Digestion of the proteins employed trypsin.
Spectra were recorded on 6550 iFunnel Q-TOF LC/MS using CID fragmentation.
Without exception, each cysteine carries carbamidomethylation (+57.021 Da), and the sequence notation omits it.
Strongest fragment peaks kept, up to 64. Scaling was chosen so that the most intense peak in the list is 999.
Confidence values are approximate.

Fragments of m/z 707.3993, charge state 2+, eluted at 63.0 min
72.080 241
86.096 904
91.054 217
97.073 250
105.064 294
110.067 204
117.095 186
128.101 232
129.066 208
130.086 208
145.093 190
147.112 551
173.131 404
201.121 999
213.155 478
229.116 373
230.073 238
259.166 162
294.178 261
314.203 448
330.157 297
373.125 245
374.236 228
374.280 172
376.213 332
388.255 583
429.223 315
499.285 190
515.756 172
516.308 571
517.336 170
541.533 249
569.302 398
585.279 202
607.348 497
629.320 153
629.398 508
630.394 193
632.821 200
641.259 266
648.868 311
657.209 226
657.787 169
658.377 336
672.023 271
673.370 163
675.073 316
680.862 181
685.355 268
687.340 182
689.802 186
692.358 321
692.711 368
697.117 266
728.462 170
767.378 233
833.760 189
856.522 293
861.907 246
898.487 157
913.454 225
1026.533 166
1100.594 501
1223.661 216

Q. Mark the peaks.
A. y1 +K 147.112, y3 +LQ 388.255, y4 +Q 516.308, y5 +I 629.398, y6 +V 728.462, y7 +Q 856.522, y9 +DE 1100.594, y10++ +L 607.348, b2 +SL 201.121, b3 +L 314.203, b8 898.487, b9 +Q 1026.533, y1-NH3 130.086, y4-NH3 499.285, a2 173.131, Imm-V 72.080, Imm-L/I 86.096

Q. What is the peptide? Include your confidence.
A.
* SLLDEQVIQLQK: 99%

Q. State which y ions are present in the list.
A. y1, y3, y4, y5, y6, y7, y9 and y10.